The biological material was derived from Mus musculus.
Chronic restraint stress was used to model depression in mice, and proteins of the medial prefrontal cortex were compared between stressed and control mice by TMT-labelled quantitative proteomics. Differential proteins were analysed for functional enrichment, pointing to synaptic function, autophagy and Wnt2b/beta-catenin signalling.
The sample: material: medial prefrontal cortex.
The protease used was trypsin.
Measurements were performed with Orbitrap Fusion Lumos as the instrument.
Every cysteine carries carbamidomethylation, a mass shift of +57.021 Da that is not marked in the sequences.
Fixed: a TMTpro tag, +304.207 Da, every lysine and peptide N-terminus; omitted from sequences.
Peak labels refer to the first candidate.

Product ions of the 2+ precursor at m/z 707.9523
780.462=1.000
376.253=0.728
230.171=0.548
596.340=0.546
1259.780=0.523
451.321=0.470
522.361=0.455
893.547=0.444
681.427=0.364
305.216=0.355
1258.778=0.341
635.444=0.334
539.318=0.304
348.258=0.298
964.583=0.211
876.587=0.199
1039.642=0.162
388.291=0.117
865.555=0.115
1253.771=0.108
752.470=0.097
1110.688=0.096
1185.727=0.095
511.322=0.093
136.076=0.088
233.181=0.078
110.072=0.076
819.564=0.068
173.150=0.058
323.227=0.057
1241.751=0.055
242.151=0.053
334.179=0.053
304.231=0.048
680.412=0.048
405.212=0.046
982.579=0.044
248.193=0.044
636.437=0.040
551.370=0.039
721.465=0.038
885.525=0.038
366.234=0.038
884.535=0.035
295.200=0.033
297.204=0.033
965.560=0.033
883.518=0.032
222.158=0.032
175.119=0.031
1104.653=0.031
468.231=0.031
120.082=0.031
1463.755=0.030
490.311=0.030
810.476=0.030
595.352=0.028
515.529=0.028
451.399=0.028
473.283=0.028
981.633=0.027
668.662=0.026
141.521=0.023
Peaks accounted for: 451.32: y1, 522.36: y2, 635.44: y3, 819.56: y5, 876.59: y6, 376.25: b1, 539.32: b2, 596.34: b3, 780.46: b5, 893.55: b6, 964.58: b7, 348.26: a1, 511.32: a2, 752.47: a5, 865.56: a6, 242.15: internal GLA, 334.18: internal YGL, 405.21: internal YGLA, 136.08: immonium Y, 305.22: cleaved tag
Call: AYGLALAK
ID confidence: near certain
Also possible: n/a
Elemental formula: C54[13C]14H113N11[15N]4O16
Monoisotopic mass: 1413.8841 Da
Explained intensity: 62%
Cleavages seen: 6 of 7
Precursor neutral mass: 1413.890 Da
Order not shown by the fragments: L4-A5